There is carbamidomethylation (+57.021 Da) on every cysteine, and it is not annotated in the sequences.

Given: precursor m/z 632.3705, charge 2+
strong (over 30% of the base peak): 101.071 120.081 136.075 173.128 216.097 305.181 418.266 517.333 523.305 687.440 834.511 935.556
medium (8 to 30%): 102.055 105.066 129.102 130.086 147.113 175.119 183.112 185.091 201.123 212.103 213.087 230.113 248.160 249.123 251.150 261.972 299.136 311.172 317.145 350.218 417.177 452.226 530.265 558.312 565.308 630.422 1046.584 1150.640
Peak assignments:
147.113 y1
248.160 y2
305.181 y3
418.266 y4
517.333 y5
630.422 y6
687.440 y7
834.511 y8
935.556 y9
1150.640 y11
201.123 b2
129.102 y1-H2O
130.086 y1-NH3
1046.584 y10-NH3
523.305 y10-H2O²⁺
183.112 b2-H2O
311.172 b3-H2O
173.128 a2
212.103 QT-H2O internal
216.097 SQ internal
230.113 QT internal
249.123 TF internal
299.136 SQT-H2O internal
317.145 SQT internal
101.071 immonium Q
120.081 immonium F
Proposed peptide: ISQTFGLVIGTK, confident, 99%
PTMs: none; Chemical formula: C58H98N14O17; Calculated monoisotopic mass: 1262.7234 Da; Precursor error: +2.4 ppm; Backbone bonds with an ion: 11 of 11; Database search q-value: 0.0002; Order taken from the database: none

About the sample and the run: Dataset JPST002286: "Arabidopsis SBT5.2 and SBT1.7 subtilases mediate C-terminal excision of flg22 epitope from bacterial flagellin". Recorded for this sample: organism: Arabidopsis thaliana; strain: Columbia; material: native 2D gel piece of submerged culture medium; genotype: wild type; medium: B5 liquid medium with 1% sucrose; extract: in-gel Lys-C/trypsin digest. Digestion protease: trypsin. The instrument in this experiment was Q Exactive; ions were fragmented by HCD.